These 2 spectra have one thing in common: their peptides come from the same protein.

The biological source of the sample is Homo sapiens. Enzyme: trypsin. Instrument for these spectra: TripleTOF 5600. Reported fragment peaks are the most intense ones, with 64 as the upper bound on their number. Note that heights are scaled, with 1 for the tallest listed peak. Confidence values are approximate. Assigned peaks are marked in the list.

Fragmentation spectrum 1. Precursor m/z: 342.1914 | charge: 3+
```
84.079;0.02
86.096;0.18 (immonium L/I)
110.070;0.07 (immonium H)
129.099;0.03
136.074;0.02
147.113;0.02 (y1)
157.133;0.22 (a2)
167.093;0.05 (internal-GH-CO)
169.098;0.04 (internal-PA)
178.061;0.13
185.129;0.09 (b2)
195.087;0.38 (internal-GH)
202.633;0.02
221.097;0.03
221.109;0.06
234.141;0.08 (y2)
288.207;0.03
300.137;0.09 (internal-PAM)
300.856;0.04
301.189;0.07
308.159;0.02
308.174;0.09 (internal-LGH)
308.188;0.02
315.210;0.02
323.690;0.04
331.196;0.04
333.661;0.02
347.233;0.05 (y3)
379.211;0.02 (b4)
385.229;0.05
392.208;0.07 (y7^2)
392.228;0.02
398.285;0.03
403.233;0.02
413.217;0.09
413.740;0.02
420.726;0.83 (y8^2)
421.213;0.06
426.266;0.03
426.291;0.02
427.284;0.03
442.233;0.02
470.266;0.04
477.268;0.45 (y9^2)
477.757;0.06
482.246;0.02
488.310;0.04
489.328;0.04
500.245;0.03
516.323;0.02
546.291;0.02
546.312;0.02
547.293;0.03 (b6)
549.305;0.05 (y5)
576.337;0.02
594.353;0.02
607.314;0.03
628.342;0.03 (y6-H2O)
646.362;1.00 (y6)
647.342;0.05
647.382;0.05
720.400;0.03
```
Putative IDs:
#1 ALGHPAMLSK 0.99

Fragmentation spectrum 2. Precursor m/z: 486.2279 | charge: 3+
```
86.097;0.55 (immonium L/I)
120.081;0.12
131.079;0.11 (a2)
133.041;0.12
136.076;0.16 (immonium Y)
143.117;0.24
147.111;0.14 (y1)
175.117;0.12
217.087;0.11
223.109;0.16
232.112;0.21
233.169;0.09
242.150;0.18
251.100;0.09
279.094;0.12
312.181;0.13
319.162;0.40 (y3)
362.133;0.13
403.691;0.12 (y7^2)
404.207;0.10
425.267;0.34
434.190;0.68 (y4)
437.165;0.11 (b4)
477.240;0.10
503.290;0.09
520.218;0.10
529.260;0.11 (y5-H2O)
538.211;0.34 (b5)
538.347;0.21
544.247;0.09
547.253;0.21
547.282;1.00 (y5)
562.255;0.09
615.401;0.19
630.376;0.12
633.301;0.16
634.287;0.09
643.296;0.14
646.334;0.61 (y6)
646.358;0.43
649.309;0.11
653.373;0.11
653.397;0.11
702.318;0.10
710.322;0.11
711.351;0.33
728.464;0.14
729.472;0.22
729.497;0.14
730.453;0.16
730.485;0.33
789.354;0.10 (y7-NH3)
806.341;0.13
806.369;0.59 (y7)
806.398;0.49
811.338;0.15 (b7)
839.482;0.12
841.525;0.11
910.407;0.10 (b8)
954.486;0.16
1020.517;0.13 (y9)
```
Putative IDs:
#1 ASYDTLC[+57.0215]VLDGDK 0.99

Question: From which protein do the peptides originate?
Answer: Ubiquitin carboxyl-terminal hydrolase 9X (USP9X, Q93008).